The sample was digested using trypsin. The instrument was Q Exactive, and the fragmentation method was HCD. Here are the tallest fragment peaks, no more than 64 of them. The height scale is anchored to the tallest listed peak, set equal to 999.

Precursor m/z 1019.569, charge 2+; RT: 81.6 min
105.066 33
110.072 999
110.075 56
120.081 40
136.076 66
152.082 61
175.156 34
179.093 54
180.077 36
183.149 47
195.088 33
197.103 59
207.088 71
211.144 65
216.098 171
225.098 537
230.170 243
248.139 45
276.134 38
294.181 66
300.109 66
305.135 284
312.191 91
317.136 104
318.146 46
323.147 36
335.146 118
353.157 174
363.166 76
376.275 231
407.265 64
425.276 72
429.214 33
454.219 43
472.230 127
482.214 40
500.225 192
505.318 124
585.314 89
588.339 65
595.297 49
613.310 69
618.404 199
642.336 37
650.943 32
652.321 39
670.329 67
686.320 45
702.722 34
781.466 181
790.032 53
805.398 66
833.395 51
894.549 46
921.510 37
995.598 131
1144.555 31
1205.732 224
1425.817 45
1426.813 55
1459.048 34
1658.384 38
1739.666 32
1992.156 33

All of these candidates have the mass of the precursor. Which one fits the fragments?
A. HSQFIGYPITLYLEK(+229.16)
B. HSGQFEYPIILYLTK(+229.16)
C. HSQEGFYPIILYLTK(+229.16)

Option A: HSQFIGYPITLYLEK(+229.16). Count of matched b and y ions: 14 for A, 2 for B and 3 for C.

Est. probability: 99%
Ion assignments: 110.072: immonium H, 120.081: immonium F, 136.076: immonium Y, 183.149: int(PI-CO), 197.103: a2, 207.088: b2-H2O, 211.144: int(PI), 216.098: int(SQ), 225.098: b2, 230.170: cleaved tag, 248.139: int(QF-CO), 276.134: int(QF), 294.181: int(PIT-H2O), 312.191: int(PIT), 318.146: int(GYP), 335.146: b3-H2O, 353.157: b3, 363.166: int(SQF), 376.275: y1, 425.276: int(PITL), 472.230: a4, 482.214: b4-H2O, 500.225: b4, 505.318: y2, 585.314: a5, 588.339: int(PITLY), 595.297: b5-H2O, 613.310: b5, 618.404: y3, 642.336: a6, 652.321: b6-H2O, 670.329: b6, 781.466: y4, 805.398: a7, 833.395: b7, 894.549: y5, 995.598: y6, 1205.732: y8, 1425.817: y10, 1426.813: y10 13C